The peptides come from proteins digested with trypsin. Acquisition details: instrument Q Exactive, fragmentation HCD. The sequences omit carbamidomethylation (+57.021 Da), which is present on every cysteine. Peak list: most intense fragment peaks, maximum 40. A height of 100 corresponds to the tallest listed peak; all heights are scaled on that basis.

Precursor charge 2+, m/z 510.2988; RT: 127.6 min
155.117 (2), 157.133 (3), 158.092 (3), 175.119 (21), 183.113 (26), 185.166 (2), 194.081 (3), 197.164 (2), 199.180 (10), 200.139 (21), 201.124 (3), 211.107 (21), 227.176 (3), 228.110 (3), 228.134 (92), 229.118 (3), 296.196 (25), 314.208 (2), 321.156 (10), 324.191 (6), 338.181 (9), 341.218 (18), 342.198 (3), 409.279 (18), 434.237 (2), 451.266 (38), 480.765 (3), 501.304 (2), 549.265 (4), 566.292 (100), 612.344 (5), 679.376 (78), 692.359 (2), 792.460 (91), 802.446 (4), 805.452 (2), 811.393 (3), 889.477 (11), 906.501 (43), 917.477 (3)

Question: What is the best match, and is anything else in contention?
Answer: LNLLDLYR - secure

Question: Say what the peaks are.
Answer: y1-NH3 at 158.092; y1 at 175.119; internal LL-CO at 199.180; a2 at 200.139; internal LD-CO at 201.124; b2-NH3 at 211.107; internal LL at 227.176; b2 at 228.134; internal LD at 229.118; y2-NH3 at 321.156; b3-NH3 at 324.191; y2 at 338.181; b3 at 341.218; y3-NH3 at 434.237; y3 at 451.266; y4-NH3 at 549.265; y4 at 566.292; y5 at 679.376; y6 at 792.460; y7-NH3 at 889.477; y7 at 906.501

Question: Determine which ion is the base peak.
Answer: m/z 566.292 = y4; the last 4 residues (DLYR), charge 1+.

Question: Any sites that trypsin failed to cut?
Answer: The peptide contains none.